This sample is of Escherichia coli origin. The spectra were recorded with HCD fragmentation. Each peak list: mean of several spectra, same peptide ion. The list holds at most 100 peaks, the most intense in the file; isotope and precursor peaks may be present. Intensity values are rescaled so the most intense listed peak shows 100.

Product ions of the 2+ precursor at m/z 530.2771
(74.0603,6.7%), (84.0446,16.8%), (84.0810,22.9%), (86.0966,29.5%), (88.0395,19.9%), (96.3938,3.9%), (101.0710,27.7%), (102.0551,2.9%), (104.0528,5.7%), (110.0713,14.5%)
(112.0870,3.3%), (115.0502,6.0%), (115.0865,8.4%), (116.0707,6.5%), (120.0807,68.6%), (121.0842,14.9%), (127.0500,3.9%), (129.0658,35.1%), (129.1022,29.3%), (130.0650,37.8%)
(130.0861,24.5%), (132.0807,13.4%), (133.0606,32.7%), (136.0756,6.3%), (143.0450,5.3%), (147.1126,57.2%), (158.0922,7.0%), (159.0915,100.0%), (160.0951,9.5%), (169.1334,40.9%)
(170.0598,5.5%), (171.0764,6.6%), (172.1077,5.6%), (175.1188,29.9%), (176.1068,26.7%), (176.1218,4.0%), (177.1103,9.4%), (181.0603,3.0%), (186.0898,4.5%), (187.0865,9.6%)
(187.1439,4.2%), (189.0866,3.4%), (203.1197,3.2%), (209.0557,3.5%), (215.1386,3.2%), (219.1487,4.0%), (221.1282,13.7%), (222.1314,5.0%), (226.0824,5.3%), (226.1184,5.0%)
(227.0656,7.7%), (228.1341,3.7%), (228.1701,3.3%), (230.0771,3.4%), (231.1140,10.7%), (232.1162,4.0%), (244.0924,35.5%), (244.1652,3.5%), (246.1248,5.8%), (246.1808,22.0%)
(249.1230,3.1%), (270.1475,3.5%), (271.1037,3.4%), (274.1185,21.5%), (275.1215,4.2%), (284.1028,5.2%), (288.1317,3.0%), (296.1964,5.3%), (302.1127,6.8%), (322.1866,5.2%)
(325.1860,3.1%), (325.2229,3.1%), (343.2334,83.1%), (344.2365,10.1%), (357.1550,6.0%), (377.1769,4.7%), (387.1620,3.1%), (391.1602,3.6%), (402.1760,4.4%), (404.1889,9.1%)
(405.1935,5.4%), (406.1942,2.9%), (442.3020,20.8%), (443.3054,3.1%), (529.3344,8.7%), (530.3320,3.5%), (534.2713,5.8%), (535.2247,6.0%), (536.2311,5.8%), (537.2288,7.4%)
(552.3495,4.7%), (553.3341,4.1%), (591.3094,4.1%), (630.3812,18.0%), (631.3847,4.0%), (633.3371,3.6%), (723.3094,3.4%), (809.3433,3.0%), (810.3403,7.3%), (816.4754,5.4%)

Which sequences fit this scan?
AGDWTSVPVK (confident, 99%)

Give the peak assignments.
147.1126 y1 +K | 246.1808 y2 +V | 343.2334 y3 +P | 442.3020 y4 +V | 630.3812 y6 +TS | 129.0658 b2 +AG | 244.0924 b3 +D | 129.1022 y1-H2O | 130.0861 y1-NH3 | 228.1701 y2-H2O | 325.2229 y3-H2O | 226.0824 b3-H2O | 101.0710 a2 | 296.1964 int. VPV | 74.0603 imm(T) | 84.0810 imm(K-NH3) | 88.0395 imm(D) | 159.0915 imm(W) | 160.0951 imm(W) 13C | 344.2365 y3 13C | 443.3054 y4 13C | 631.3847 y6 13C

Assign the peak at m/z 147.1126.
Identity of m/z 147.1126: y1 - the last residue (K), charge 1+.